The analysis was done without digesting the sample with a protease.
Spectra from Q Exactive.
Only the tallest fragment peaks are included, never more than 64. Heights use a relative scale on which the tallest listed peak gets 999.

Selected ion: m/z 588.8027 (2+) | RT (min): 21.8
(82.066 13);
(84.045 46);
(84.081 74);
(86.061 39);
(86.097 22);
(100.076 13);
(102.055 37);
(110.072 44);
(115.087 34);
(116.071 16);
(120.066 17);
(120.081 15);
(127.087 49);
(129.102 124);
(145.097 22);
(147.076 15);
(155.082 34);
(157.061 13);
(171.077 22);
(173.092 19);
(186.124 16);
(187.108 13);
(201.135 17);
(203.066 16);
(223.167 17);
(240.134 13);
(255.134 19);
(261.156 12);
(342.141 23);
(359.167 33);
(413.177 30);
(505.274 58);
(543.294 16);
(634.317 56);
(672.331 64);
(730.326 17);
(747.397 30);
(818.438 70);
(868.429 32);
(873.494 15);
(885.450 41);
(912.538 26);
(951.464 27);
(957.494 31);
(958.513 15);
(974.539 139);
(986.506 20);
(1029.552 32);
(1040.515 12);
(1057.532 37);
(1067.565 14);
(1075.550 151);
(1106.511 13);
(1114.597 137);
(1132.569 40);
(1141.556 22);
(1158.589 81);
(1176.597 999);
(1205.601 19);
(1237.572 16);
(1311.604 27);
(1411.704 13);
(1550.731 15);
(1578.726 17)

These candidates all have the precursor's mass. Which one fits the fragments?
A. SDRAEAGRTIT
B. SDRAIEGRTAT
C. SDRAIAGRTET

B: SDRAIEGRTAT. Count of matched b and y ions: 7 for A, 13 for B and 9 for C.

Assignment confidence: 99%
Fragment ions:
* 84.045 = imm E-H2O
* 86.097 = imm L/I
* 102.055 = y1-H2O
* 120.066 = y1
* 173.092 = y2-H2O
* 203.066 = b2
* 342.141 = b3-NH3
* 359.167 = b3
* 413.177 = b4-NH3
* 505.274 = y5
* 543.294 = b5
* 634.317 = y6
* 672.331 = b6
* 747.397 = y7
* 818.438 = y8
* 868.429 = b8-NH3
* 885.450 = b8
* 958.513 = a9
* 974.539 = y9
* 986.506 = b9
* 1029.552 = a10
* 1040.515 = b10-NH3
* 1057.532 = b10
* 1176.597 = parent